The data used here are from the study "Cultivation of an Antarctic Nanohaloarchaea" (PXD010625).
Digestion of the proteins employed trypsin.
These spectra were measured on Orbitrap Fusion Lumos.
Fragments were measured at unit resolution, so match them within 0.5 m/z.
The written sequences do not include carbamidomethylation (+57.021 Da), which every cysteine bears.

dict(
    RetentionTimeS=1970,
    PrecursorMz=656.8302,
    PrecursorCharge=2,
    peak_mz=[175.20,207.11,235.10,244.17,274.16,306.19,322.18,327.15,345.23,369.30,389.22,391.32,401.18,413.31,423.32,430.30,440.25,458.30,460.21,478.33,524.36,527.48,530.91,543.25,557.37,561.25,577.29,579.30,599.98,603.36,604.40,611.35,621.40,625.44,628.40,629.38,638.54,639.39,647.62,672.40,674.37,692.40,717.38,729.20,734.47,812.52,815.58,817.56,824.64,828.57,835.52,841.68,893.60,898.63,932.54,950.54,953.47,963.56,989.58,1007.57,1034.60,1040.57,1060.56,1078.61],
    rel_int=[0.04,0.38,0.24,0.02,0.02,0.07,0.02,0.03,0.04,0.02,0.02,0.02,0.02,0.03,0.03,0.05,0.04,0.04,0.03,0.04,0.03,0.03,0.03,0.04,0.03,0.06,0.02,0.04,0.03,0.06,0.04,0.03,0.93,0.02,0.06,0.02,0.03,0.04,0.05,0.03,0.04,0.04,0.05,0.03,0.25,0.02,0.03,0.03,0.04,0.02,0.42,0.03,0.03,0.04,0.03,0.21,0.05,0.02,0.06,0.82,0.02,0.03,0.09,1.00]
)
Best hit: SFAGDTLPTTFR
Match probability: 0.99
Runners-up: n/a
PTMs: none | Calculated mass: 1311.6459 Da | Precursor mass error: -0.1 ppm | Backbone bonds with an ion: 10 of 11 | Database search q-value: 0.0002 | Measured neutral mass: 1311.646 Da
Peak annotations: y1 at 175.20; a2 at 207.11; b2 at 235.10; b3 at 306.19; y2 at 322.18; b4-H2O at 345.23; y3 at 423.32; b5-H2O at 460.21; b5 at 478.33; y4 at 524.36; b6-H2O at 561.25; b6 at 579.30; y5-H2O at 603.36; y5 at 621.40; b7-H2O at 674.37; b7 at 692.40; y6 at 734.47; y7-H2O at 817.56; y7 at 835.52; y8-H2O at 932.54; y8 at 950.54; a10 at 963.56; y9-H2O at 989.58; y9 at 1007.57; y10-H2O at 1060.56; y10 at 1078.61